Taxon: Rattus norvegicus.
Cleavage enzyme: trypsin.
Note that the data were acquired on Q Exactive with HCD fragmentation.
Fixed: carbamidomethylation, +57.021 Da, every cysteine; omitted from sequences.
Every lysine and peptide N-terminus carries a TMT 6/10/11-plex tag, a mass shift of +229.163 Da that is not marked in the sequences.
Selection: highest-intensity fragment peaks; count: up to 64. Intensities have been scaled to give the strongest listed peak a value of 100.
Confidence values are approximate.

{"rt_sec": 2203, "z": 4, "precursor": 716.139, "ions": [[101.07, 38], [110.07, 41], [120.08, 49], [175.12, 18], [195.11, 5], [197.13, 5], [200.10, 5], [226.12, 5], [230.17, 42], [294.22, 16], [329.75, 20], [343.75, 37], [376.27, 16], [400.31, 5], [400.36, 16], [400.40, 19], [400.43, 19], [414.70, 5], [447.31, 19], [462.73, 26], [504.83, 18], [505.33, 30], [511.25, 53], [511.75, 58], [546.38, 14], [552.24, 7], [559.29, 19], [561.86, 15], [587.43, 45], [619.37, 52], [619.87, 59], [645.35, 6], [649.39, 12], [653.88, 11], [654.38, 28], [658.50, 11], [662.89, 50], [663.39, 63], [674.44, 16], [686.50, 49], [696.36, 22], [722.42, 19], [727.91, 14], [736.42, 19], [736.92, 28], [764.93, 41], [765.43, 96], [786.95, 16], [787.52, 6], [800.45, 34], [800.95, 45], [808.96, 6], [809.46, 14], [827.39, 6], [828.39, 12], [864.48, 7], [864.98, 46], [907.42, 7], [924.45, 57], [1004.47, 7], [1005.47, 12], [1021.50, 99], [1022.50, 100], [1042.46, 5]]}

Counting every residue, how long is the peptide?
The peptide is 21 residues long.

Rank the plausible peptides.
{"KVPPQNDSFGAQLPPMHQQQR": 0.99}

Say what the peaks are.
y8 M+1	1022.50
y8	1021.50
b8 2+ M+1	663.39
b7 2+ M+1	619.87
y8 2+ M+1	511.75
y7	924.45
y8 2+	511.25
b7 2+	619.37
b8 2+	662.89
b2	686.50
immonium F	120.08
b11 2+ M+1	800.95
b1	587.43
whole tag	230.17
immonium H	110.07
b10 2+	764.93
immonium Q	101.07
b2 2+	343.75
b11 2+	800.45
b9 2+ M+1	736.92
y7 2+	462.73
y5	696.36
b9 2+	736.42
y4	559.29
b5 2+	504.83
y1	175.12
b1 2+	294.22
b6 2+	561.86
b9-NH3 2+	727.91
b8-H2O 2+	653.88
a2	658.50
b12 2+	864.48
y7-NH3	907.42
int PPQND	552.24
y8-NH3	1004.47
y6	827.39
int PQ	226.12
int AQ	200.10
int PP	195.11
int VP	197.13

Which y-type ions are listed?
y1, y4, y5, y6, y7 and y8.

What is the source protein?
Far upstream element-binding protein 1 (Fubp1, Q32PX7), residues 73 to 93.

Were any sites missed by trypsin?
Number missed: 1, directly after K1.